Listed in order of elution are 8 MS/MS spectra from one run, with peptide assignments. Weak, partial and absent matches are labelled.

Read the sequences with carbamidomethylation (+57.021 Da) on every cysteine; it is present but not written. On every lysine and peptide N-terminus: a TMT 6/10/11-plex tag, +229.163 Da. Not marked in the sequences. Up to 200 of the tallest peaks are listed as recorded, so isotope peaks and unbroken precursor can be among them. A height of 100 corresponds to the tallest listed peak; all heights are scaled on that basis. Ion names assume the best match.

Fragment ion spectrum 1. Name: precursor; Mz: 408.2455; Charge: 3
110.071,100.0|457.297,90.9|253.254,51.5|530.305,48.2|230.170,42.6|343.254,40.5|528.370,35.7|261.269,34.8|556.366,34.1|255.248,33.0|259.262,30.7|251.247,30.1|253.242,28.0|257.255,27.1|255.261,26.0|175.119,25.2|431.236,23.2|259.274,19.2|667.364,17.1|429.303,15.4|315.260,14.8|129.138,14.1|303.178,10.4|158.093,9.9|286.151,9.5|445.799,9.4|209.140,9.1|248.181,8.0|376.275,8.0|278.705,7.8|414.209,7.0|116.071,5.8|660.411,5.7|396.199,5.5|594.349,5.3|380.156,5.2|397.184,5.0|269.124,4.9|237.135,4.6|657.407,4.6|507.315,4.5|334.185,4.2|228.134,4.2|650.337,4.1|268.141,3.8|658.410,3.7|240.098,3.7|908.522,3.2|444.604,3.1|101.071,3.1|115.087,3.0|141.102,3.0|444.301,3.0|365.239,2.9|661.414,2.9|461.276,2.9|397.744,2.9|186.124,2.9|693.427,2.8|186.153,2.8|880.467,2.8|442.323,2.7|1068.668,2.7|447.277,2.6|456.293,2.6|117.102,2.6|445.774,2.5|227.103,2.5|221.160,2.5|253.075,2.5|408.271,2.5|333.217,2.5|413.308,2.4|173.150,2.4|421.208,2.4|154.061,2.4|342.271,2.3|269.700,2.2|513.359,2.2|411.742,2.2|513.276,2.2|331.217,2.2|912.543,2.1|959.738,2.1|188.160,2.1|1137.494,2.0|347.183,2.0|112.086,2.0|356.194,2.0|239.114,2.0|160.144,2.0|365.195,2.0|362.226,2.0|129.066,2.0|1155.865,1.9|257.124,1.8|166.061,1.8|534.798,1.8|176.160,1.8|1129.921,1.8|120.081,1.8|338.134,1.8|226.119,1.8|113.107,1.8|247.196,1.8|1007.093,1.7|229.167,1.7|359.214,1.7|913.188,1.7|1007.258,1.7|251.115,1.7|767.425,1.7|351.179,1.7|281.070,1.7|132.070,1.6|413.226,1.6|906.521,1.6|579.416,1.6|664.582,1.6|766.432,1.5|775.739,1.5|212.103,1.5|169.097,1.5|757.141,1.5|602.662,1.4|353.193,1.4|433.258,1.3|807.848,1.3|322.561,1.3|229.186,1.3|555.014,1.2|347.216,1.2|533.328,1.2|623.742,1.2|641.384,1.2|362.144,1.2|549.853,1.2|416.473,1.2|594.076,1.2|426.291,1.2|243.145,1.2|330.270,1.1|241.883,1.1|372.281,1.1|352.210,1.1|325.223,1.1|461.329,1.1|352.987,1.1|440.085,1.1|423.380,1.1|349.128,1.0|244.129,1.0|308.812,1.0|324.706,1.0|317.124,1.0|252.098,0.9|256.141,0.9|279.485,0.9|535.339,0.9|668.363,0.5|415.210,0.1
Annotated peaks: 175.119 y1, 303.178 y2, 431.236 y3, 530.305 y4, 667.364 y5, 334.185 y5^2, 766.432 y6, 880.467 y7, 343.254 b1, 457.297 b2, 556.366 b3, 693.427 b4, 347.216 b4^2, 158.093 y1-17, 286.151 y2-17, 413.226 y3-18, 414.209 y3-17, 513.276 y4-17, 650.337 y5-17, 315.260 a1, 429.303 a2, 528.370 a3, 209.140 int(VH-28), 228.134 int(VQ), 237.135 int(VH), 257.124 int(QQ), 351.179 int(NVH), 356.194 int(VQQ), 365.195 int(HVQ), 101.071 immonium Q, 110.071 immonium H, 112.086 immonium R-17, 230.170 intact tag, 129.138 reporter ion, 415.210 y3-17+i, 668.363 y5+i
Assignment: INVHVQQR (99%)

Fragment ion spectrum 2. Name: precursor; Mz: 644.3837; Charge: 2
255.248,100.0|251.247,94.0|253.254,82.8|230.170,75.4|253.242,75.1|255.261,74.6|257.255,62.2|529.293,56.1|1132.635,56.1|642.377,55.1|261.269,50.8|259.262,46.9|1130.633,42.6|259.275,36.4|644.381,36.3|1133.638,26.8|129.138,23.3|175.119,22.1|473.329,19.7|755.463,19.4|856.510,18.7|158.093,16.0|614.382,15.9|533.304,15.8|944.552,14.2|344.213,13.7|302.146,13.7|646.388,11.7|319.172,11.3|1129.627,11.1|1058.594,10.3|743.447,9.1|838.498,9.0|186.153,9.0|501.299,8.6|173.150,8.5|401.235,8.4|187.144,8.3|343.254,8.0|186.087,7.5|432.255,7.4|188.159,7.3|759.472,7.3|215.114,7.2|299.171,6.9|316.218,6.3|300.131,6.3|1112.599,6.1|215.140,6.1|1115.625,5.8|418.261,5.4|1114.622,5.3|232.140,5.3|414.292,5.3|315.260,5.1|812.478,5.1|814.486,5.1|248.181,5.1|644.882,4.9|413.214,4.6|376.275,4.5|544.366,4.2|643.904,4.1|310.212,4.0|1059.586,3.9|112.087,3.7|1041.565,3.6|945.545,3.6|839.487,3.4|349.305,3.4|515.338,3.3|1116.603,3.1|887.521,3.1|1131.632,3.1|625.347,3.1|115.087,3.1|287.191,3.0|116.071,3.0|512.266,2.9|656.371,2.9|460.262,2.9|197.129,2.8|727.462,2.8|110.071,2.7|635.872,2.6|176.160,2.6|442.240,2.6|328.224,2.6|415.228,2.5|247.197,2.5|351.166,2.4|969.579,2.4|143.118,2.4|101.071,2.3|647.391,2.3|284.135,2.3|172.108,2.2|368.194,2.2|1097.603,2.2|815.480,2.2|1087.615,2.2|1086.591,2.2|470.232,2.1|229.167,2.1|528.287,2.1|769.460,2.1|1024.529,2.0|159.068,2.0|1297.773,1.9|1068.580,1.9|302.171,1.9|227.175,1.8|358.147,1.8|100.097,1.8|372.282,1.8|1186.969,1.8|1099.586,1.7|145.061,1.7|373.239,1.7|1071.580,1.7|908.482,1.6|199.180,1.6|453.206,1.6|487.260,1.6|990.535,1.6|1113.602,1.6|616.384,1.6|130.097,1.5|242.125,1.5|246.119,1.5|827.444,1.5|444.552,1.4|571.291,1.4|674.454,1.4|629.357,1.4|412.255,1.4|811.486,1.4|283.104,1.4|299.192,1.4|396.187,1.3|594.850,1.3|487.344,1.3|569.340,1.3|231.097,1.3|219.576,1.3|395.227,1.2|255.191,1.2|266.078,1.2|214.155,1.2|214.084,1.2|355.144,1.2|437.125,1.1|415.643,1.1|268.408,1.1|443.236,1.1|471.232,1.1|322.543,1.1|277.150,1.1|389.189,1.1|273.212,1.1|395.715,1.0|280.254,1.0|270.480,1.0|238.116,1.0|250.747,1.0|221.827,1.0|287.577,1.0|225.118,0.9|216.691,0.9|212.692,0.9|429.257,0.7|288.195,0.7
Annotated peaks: 175.119 y1, 232.140 y2, 319.172 y3, 432.255 y4, 533.304 y5, 646.388 y6, 759.472 y7, 944.552 y9, 344.213 b1, 401.235 b2, 529.293 b3, 642.377 b4, 755.463 b5, 856.510 b6, 158.093 y1-17, 215.114 y2-17, 302.146 y3-17, 415.228 y4-17, 629.357 y6-17, 512.266 b3-17, 625.347 b4-17, 838.498 b6-18, 839.487 b6-17, 316.218 a1, 373.239 a2, 501.299 a3, 614.382 a4, 727.462 a5, 635.872 precursor-17^2, 644.381 precursor^2, 299.171 int(GQL), 302.171 int(TIS), 310.212 int(LIT-18), 328.224 int(LIT), 412.255 int(GQLI), 101.071 immonium Q, 112.087 immonium R-17, 230.170 intact tag, 129.138 reporter ion, 644.882 precursor^2+i, 647.391 y6+i
Assignment: NGQLITISGR (99%)

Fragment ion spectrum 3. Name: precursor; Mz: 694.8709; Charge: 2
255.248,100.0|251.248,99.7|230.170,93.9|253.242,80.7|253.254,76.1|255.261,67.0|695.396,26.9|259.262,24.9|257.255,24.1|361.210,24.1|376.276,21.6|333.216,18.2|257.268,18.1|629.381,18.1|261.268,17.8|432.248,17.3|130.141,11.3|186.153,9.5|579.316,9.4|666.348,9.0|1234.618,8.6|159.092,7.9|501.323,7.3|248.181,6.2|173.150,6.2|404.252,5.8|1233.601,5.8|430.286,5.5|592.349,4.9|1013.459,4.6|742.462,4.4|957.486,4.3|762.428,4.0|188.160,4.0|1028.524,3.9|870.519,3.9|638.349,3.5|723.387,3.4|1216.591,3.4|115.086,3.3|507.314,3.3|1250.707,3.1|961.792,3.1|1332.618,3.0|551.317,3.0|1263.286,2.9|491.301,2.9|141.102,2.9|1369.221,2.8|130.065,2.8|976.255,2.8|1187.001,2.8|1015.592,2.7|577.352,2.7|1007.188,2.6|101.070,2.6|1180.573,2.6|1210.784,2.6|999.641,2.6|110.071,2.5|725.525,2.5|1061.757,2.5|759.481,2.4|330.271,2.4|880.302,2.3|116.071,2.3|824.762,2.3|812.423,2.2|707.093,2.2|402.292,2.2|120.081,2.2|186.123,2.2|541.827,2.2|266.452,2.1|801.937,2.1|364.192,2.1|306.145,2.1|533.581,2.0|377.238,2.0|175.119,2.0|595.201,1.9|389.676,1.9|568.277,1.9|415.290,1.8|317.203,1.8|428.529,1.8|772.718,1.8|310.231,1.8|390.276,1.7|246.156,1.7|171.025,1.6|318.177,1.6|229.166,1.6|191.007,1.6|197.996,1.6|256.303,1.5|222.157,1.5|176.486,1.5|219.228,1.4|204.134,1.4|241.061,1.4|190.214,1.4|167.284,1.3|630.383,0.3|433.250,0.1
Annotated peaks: 376.276 y1, 491.301 y2, 592.349 y3, 723.387 y4, 957.486 y6, 1028.524 y7, 361.210 b1, 432.248 b2, 579.316 b3, 666.348 b4, 1013.459 b7, 333.216 a1, 404.252 a2, 551.317 a3, 638.349 a4, 120.081 immonium F, 230.170 intact tag, 130.141 reporter ion, 433.250 b2+i
Assignment: MAFSMTDK (90%)

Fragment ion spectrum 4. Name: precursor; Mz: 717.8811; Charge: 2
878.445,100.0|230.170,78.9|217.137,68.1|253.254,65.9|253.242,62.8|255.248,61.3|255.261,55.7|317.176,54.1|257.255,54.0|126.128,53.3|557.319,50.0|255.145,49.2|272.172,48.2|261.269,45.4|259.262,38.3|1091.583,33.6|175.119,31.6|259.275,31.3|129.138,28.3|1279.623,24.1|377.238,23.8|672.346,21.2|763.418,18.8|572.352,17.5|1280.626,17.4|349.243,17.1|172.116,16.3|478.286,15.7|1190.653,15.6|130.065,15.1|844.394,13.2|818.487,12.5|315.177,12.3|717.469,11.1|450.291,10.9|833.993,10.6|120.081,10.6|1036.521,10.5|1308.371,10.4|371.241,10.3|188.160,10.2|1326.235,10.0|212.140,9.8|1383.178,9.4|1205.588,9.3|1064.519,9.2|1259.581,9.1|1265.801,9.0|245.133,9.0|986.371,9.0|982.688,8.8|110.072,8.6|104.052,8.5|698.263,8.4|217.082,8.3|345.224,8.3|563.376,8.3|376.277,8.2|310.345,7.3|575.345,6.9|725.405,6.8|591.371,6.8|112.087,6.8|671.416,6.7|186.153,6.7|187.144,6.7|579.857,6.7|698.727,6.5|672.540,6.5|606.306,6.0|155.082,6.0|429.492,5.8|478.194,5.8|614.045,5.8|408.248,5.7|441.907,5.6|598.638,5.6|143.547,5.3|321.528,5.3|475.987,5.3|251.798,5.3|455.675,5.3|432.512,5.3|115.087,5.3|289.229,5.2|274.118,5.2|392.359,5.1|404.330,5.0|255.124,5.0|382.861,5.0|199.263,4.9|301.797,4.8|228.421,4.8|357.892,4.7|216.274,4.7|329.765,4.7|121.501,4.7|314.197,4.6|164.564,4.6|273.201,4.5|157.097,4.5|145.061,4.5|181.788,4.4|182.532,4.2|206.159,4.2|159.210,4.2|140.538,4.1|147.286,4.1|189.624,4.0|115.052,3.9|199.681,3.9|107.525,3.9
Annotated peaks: 175.119 y1, 272.172 y2, 371.241 y3, 557.319 y4, 672.346 y5, 844.394 y7, 377.238 b1, 478.286 b2, 591.371 b3, 763.418 b5, 878.445 b6, 1064.519 b7, 255.145 y2-17, 349.243 a1, 450.291 a2, 563.376 a3, 112.087 immonium R-17, 120.081 immonium F, 230.170 intact tag, 126.128 reporter ion, 129.138 reporter ion
Assignment: FTIGDDWVPR (99%)

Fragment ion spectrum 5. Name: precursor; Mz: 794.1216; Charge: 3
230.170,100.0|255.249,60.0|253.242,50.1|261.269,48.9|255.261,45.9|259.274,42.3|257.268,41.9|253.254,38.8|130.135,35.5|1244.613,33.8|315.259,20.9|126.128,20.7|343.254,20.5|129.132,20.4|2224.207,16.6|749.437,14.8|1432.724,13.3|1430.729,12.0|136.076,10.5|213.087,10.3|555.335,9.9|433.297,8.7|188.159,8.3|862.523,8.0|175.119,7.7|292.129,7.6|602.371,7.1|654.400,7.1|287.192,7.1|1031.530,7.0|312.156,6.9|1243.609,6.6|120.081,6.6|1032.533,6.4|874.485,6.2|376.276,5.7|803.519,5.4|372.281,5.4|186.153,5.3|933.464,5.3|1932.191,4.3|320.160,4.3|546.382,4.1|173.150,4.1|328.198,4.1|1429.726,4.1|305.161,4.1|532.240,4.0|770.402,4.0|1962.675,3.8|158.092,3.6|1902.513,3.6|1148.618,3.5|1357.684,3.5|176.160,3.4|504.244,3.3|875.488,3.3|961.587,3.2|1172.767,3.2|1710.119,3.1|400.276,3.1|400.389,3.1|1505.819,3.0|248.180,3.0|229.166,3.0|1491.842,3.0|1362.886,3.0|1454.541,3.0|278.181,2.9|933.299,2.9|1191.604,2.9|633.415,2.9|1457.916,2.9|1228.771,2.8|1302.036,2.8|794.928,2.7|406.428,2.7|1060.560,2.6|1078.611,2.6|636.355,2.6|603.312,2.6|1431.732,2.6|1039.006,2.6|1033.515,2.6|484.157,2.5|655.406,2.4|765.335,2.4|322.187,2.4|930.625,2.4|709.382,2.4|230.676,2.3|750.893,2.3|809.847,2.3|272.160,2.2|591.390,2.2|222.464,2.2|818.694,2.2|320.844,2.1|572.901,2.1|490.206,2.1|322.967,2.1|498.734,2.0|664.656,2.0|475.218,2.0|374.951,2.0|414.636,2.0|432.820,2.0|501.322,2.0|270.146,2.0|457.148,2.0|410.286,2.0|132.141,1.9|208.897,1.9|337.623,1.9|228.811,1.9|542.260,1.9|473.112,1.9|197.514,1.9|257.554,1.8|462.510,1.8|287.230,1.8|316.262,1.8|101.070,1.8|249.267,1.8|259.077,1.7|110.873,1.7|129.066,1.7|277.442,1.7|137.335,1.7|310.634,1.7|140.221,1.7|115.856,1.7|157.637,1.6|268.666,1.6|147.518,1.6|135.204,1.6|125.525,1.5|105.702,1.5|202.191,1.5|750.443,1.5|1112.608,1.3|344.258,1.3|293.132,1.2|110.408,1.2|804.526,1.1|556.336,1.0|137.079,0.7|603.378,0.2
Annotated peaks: 376.276 y1, 433.297 y2, 546.382 y3, 633.415 y4, 803.519 y6, 287.192 b1, 400.276 b2, 501.322 b3, 602.371 b4, 749.437 b5, 862.523 b6, 961.587 b7, 372.281 a2, 120.081 immonium F, 230.170 intact tag, 126.128 reporter ion, 129.132 reporter ion, 130.135 reporter ion, 603.378 b4+i, 750.443 b5+i, 804.526 y6+i
Assignment: GITTFLVDRDTEGLSLGK (90%)
Likely co-fragmented peptide: LPDVYGVYQFR, charge 2, m/z 793.43; its peaks: 175.119 y1, 322.187 y2, 555.335 b3, 654.400 b4, 874.485 b6, 1031.530 y8, 1243.609 y10

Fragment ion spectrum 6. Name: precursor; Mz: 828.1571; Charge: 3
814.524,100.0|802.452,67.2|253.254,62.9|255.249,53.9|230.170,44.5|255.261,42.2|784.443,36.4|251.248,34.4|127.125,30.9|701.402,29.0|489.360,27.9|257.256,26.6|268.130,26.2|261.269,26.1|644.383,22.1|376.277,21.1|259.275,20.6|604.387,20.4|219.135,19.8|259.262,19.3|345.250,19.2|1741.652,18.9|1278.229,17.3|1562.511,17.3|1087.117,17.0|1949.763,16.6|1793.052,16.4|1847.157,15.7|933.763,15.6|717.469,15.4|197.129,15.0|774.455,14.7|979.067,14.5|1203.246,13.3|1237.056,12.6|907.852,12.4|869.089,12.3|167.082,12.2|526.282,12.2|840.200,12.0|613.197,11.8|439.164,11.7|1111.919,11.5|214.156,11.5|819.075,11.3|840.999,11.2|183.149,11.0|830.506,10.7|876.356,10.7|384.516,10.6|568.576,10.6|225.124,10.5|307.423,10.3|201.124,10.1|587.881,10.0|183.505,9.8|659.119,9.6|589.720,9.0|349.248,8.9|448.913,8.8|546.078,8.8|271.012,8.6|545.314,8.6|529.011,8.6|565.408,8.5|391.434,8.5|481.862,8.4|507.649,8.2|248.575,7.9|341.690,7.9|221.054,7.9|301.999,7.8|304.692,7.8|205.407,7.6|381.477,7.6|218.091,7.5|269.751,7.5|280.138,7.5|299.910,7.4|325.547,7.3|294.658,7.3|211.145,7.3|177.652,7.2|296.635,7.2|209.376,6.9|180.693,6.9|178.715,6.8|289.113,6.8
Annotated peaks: 376.277 y1, 489.360 y2, 604.387 y3, 717.469 y4, 814.524 y5, 545.314 b3, 644.383 b4, 701.402 b5, 802.452 b6, 784.443 b6-18, 774.455 a6, 230.170 intact tag, 127.125 reporter ion
Assignment: DISVGTPSTVQLQIPLDLK (99%)

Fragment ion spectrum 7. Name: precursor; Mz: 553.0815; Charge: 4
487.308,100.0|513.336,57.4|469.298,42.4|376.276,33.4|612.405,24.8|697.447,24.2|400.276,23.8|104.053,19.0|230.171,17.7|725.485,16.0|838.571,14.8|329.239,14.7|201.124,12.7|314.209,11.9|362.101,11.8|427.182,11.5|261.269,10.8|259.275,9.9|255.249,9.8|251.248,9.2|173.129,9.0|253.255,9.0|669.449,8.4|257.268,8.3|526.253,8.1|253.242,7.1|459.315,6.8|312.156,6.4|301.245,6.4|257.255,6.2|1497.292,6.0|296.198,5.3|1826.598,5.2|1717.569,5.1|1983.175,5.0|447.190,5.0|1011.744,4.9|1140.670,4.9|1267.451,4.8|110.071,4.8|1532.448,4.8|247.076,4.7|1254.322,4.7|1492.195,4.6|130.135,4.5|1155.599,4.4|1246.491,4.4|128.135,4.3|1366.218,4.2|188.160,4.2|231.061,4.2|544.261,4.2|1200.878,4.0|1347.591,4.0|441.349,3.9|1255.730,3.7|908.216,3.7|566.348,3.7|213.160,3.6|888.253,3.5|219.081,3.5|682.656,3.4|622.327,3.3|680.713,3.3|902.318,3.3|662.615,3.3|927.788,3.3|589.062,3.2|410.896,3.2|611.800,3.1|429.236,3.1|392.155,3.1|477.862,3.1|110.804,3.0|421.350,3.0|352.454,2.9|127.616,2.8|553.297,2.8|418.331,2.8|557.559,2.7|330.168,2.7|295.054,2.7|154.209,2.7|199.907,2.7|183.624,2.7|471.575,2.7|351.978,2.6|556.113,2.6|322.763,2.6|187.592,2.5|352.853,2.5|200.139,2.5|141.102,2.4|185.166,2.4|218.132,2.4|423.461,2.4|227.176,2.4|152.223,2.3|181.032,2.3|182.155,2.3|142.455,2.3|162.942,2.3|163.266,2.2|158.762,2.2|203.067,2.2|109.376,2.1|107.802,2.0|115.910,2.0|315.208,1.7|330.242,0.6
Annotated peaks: 376.276 y1, 513.336 y2, 612.405 y3, 725.485 y4, 838.571 y5, 329.239 b1, 400.276 b2, 487.308 b3, 697.447 b5, 469.298 b3-18, 566.348 b4-18, 301.245 a1, 459.315 a3, 669.449 a5, 173.129 int(TV-28), 185.166 int(VL-28), 201.124 int(TV), 203.067 int(DD-28), 213.160 int(VL), 219.081 int(MD-28), 227.176 int(LL), 231.061 int(DD), 247.076 int(MD), 296.198 int(ITV-18), 312.156 int(DIT-18), 314.209 int(ITV), 330.168 int(DIT), 362.101 int(MDD), 429.236 int(DITV), 104.053 immonium M, 110.071 immonium H, 230.171 intact tag, 128.135 reporter ion, 130.135 reporter ion, 330.242 b1+i
Assignment: VASPIMDDITVLLVHK (99%)

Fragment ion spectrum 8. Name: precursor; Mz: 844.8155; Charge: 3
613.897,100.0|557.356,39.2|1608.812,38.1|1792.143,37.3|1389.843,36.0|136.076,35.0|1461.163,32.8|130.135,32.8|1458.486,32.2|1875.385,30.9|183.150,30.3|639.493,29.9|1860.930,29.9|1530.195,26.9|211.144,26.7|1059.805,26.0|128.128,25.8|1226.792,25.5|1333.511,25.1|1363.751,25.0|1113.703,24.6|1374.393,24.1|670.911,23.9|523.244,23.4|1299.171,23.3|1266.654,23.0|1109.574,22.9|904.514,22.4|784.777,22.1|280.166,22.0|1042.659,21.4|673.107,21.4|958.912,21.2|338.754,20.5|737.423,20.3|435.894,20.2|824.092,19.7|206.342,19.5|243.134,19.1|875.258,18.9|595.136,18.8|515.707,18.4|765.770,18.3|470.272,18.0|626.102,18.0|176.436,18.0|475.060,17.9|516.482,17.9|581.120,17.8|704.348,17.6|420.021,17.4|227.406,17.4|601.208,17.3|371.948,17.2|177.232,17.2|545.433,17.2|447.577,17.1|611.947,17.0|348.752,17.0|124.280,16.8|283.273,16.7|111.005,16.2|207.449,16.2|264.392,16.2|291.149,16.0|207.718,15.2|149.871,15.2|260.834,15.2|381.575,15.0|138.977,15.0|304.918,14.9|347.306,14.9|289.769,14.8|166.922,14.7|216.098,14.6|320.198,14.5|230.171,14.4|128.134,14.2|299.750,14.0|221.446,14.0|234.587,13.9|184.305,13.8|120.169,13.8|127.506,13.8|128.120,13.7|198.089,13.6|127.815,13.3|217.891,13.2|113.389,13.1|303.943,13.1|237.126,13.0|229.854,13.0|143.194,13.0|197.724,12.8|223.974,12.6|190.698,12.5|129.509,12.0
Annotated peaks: 1042.659 b6, 1113.703 b7, 557.356 b7^2, 1226.792 b8, 613.897 b8^2, 1389.843 b9, 136.076 immonium Y, 230.171 intact tag, 128.128 reporter ion, 128.134 reporter ion, 130.135 reporter ion
Assignment: AKAEALALYLEEPLSQVAAS (60%)

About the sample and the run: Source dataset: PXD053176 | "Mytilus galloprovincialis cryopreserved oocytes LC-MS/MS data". The sample derives from Mytilus galloprovincialis. The sample: material: oocytes; multiplexed conditions: seawater control, DMSO 1.5 M, ethylene glycol 1.5 M, each cryoprotectant with flash freezing or monitored slow freezing; fraction: 6. The peptides come from proteins digested with trypsin. Analysis was carried out on LTQ Orbitrap Elite.